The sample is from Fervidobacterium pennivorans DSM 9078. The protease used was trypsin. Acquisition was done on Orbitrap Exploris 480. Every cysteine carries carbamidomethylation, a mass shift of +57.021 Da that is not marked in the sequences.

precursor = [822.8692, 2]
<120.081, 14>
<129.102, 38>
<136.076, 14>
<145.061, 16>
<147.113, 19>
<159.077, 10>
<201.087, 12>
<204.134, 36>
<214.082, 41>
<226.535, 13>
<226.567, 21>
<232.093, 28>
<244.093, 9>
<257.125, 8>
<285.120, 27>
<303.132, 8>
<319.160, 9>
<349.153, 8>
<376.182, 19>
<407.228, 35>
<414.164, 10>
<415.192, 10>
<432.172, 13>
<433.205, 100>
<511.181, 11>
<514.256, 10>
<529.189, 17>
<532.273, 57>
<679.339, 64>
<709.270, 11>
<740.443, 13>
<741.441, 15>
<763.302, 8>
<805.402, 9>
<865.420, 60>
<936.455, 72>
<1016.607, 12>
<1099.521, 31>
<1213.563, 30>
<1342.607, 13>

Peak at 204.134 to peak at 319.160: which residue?
They sit 115.026 apart, and that matches aspartate (D) (residue mass 115.027).

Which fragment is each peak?
120.081	F immonium
129.102	y1-H2O
136.076	Y immonium
145.061	b2
147.113	y1
159.077	internal-SA
201.087	internal-AE
204.134	y2
214.082	b3-H2O
232.093	b3
244.093	internal-EN
285.120	b4-H2O
303.132	b4
319.160	y3
349.153	internal-NYA
376.182	y4
414.164	b5-H2O
415.192	y5-H2O
432.172	b5
433.205	y5
529.189	b6-NH3
532.273	y6
679.339	y7
865.420	y8
936.455	y9
1099.521	y10
1213.563	y11
1342.607	y12

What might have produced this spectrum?
SGSAENYAWFVGGDGK
Assignment confidence: 99%

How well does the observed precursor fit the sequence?
+1.4 ppm, based on a calculated m/z of 822.8681.

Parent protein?
Membrane carboxypeptidase (Penicillin-binding protein) (Ferpe_1140, H9UCJ8), residues 516 to 531.

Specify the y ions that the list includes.
y1, y2, y3, y4, y5, y6, y7, y8, y9, y10, y11 and y12.